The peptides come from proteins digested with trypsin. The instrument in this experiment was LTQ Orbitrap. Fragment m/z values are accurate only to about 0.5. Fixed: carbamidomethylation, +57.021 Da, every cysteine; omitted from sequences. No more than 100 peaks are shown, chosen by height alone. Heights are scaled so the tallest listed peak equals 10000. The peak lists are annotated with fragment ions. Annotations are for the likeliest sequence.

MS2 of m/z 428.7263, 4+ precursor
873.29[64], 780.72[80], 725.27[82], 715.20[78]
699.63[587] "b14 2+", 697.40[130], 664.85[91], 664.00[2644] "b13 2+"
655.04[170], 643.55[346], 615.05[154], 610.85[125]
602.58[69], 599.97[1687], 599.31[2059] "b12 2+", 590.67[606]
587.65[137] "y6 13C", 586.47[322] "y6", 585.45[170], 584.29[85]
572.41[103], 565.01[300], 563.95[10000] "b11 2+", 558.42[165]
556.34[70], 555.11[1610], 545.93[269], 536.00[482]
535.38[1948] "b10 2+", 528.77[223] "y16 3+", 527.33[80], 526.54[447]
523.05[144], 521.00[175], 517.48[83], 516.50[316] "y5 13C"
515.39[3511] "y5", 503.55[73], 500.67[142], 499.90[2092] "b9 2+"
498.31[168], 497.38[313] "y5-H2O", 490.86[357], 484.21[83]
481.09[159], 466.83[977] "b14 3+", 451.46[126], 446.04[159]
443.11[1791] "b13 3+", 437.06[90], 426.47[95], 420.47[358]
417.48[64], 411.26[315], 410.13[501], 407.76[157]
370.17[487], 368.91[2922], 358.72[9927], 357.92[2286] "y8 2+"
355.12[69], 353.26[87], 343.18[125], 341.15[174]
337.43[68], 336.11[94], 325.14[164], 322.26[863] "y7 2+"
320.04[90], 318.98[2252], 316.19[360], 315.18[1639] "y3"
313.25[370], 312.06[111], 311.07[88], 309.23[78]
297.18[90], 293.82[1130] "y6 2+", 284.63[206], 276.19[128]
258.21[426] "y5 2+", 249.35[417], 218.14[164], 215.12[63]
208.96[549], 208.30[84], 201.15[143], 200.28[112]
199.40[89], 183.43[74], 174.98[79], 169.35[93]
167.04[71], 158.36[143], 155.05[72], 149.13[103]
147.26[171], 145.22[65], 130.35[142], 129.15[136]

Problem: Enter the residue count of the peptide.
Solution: 17 amino acid residues.

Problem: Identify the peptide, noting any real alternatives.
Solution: KDEKPVTAEAGAEAPAK (0.99)

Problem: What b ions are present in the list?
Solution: b9, b10, b11, b12, b13 and b14.

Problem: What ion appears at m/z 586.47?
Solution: It is y6 at m/z 586.47: the last 6 residues (AEAPAK), charge 1+.

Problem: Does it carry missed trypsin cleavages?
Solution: The sequence shows 1: after K1.